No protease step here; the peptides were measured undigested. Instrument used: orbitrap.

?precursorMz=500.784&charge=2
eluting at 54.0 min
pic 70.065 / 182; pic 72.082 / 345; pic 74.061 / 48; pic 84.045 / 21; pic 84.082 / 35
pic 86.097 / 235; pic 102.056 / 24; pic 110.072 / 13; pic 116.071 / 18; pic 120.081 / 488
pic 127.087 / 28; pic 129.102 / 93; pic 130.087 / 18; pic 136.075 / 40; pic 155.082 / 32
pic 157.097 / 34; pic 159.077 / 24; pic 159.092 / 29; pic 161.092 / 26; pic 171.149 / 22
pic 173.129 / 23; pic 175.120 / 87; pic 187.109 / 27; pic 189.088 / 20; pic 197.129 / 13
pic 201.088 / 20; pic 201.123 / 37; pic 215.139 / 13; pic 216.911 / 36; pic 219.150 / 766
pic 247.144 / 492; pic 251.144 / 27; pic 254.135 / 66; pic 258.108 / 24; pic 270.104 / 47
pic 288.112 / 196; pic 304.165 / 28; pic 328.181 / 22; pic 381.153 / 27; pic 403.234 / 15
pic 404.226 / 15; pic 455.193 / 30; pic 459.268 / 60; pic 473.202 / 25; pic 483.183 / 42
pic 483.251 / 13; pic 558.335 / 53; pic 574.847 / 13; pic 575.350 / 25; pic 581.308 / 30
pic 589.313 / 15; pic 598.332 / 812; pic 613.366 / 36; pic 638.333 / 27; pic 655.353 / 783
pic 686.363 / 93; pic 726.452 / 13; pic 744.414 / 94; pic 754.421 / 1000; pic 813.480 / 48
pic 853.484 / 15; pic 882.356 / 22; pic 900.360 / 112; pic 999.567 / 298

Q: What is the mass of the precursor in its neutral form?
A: 999.553 Da, found by subtracting 1.00728 from the m/z and multiplying the difference by 2.

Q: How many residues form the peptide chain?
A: 10 residues in total.

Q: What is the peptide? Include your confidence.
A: {"FVVGPPGATR": "very high"}

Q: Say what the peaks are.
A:
70.065 → imm. P
72.082 → imm. V
74.061 → imm. T
120.081 → imm. F
127.087 → internal GP-CO
129.102 → internal VG-CO
155.082 → internal GP
157.097 → internal VG
175.120 → y1
219.150 → a2
247.144 → b2
251.144 → y5^2+
328.181 → y7^2+
403.234 → b4
404.226 → y4
581.308 → y6-NH3
598.332 → y6
638.333 → y7-NH3
655.353 → y7
754.421 → y8
853.484 → y9

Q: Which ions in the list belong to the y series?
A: y1, y4, y5, y6, y7, y8 and y9.